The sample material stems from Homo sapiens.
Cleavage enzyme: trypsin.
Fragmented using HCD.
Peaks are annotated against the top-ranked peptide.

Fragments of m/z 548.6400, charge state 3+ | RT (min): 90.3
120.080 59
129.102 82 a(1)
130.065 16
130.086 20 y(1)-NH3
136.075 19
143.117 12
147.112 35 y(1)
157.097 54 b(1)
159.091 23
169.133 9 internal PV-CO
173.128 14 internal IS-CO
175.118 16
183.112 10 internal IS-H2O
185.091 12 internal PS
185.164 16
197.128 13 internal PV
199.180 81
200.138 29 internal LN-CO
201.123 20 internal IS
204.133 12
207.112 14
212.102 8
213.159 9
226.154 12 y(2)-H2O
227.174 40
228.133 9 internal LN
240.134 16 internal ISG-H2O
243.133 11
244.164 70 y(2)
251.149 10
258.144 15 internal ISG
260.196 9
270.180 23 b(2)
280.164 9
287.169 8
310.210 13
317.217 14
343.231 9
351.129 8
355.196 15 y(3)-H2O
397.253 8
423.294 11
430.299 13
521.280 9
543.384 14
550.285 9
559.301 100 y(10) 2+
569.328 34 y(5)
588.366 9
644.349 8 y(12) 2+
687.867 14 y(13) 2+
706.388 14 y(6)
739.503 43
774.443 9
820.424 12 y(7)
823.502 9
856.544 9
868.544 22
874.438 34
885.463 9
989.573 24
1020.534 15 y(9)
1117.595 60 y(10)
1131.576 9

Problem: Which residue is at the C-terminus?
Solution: That is lysine (K).

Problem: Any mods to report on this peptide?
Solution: Yes. Present: carbamylation on the N-terminus.

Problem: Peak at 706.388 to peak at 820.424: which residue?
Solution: The observed gap, 114.036, agrees with the residue mass of asparagine (N), 114.043.

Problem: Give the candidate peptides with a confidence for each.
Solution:
#1 (+43.01)-LISGLPSLNHPVEPK | 99%

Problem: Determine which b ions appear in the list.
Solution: b1 and b2.

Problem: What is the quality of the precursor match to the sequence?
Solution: The theoretical value, m/z 548.6420, yields a relative error of -3.7 ppm.